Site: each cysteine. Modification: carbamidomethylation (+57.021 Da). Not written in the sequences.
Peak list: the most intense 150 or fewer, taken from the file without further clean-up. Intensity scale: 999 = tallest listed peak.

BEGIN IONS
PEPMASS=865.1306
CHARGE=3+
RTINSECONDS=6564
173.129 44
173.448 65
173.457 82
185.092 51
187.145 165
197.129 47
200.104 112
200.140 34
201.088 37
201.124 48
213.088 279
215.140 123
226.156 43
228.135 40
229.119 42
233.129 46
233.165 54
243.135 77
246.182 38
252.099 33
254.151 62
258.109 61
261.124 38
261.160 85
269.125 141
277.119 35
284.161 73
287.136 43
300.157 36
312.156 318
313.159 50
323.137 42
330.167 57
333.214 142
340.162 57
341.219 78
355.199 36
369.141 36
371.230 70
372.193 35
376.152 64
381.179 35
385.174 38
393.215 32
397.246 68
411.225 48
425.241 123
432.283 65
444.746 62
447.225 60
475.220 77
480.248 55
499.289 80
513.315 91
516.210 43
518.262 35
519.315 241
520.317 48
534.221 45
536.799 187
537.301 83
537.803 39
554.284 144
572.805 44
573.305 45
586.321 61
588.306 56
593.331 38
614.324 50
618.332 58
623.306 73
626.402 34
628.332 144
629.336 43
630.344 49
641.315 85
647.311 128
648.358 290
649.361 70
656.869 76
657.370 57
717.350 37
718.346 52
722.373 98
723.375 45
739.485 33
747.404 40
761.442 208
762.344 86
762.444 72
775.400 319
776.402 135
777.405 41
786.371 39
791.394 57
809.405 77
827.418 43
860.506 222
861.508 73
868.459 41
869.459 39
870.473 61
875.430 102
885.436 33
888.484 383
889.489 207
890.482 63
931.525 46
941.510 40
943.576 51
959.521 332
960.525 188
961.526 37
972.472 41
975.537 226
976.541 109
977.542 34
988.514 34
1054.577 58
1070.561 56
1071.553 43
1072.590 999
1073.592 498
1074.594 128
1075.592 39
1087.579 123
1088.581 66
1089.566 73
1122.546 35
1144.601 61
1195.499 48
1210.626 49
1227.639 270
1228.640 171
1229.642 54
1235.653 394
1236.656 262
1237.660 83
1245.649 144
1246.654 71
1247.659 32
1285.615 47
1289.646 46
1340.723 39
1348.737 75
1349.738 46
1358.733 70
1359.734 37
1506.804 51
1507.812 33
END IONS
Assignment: KIEGAEFLAQGTIYPDVIESVSVK, 99%
Theoretical neutral mass: 2592.3687 Da; Mass error: +0.5 ppm; Cleavages seen: 19 of 23; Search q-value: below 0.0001; Protein match: GMP synthase [glutamine-hydrolyzing] (guaA, Q8RDR4); Protein positions: 313-336; Species: Fusobacterium nucleatum; Residues the ladder does not order: K1-E3, G4-A5, V23-K24
Fragment matches:
internal PD-CO	185.092
internal TI-CO	187.145
internal TI-H2O	197.129
internal AQ	200.104
internal AE	201.088
internal PD	213.088
internal TI	215.140
internal YP-CO	233.129
internal FL-CO	233.165
internal IE	243.135
y2	246.182
internal EGA	258.109
internal YP	261.124
internal FL	261.160
internal QGT-H2O	269.125
internal EF	277.119
internal QGT	287.136
internal IEG	300.157
internal PDV	312.156
internal PDV isotope	313.159
internal IES	330.167
y3	333.214
b3	371.230
internal YPD	376.152
b4-NH3	411.225
internal PDVI	425.241
y4	432.283
b8 2+	444.746
internal YPDV	475.220
b5	499.289
y5	519.315
y5 isotope	520.317
y10 2+	536.799
y10 2+ isotope	537.301
y10 2+ 2nd isotope	537.803
internal PDVIE	554.284
b11 2+	572.805
b11 2+ isotope	573.305
b12-H2O 2+	614.324
y11 2+	618.332
b6	628.332
b6 isotope	629.336
y6-H2O	630.344
internal PDVIES	641.315
y6	648.358
y6 isotope	649.361
a7	747.404
y7	761.442
y7 isotope	762.444
b7	775.400
b7 isotope	776.402
b7 2nd isotope	777.405
y8	860.506
y8 isotope	861.508
b8-H2O	870.473
b8	888.484
b8 isotope	889.489
a9	931.525
b9-H2O	941.510
b9	959.521
b9 isotope	960.525
b9 2nd isotope	961.526
y9	975.537
y9 isotope	976.541
y9 2nd isotope	977.542
y10-H2O	1054.577
b10-NH3	1070.561
y10	1072.590
y10 isotope	1073.592
y10 2nd isotope	1074.594
y10 3rd isotope	1075.592
b10	1087.579
b10 isotope	1088.581
b11	1144.601
b12-H2O	1227.639
b12-H2O isotope	1228.640
b12-H2O 2nd isotope	1229.642
y11	1235.653
y11 isotope	1236.656
y11 2nd isotope	1237.660
b12	1245.649
b12 isotope	1246.654
b12 2nd isotope	1247.659
b13-H2O	1340.723
y12	1348.737
y12 isotope	1349.738
b13	1358.733
b13 isotope	1359.734
y14	1506.804
y14 isotope	1507.812

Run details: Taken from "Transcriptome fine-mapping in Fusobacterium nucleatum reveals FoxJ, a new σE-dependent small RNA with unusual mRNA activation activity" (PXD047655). Sample source (organism): Fusobacterium nucleatum subsp. nucleatum ATCC 23726. Protease for the digest: trypsin. Instrument = Orbitrap Fusion; fragmentation = HCD.